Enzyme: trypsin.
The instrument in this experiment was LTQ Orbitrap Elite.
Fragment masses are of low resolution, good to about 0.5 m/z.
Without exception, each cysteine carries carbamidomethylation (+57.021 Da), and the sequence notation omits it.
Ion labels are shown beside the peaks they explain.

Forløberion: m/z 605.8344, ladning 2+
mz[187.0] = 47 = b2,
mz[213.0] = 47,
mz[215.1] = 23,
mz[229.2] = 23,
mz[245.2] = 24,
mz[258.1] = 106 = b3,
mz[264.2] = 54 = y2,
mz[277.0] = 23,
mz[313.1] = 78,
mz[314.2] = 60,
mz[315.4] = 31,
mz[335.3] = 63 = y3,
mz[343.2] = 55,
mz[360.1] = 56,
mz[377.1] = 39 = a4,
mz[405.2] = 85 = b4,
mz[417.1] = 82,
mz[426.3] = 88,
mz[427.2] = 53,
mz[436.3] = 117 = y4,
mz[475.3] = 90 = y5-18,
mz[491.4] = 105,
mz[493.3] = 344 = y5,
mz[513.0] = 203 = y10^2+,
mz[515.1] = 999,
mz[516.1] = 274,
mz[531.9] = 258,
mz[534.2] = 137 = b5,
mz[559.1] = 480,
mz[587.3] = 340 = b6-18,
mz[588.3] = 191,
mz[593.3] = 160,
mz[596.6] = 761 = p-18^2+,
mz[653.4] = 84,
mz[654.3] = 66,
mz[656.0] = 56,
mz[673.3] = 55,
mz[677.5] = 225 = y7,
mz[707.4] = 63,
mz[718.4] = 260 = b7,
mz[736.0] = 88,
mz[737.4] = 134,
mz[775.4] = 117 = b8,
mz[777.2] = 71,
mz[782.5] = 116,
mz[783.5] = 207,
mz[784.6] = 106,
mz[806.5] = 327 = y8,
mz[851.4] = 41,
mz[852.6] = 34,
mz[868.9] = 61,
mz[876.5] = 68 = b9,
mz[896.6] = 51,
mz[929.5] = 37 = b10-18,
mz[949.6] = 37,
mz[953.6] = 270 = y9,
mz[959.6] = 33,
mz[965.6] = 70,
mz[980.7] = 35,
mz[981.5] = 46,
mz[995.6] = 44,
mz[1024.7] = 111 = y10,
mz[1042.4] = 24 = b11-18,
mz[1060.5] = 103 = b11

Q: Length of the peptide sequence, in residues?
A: The peptide has 12 residues.

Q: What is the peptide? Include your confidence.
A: DAAFEALGTALK[Label:2H(4)] (confidence 99%)

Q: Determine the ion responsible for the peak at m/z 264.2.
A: The ion observed at m/z 264.2 is y2. It represents the last 2 residues (LK), charge 1+.

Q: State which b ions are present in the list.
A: b2, b3, b4, b5, b7, b8, b9 and b11.

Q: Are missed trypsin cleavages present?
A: Missed cleavages: none.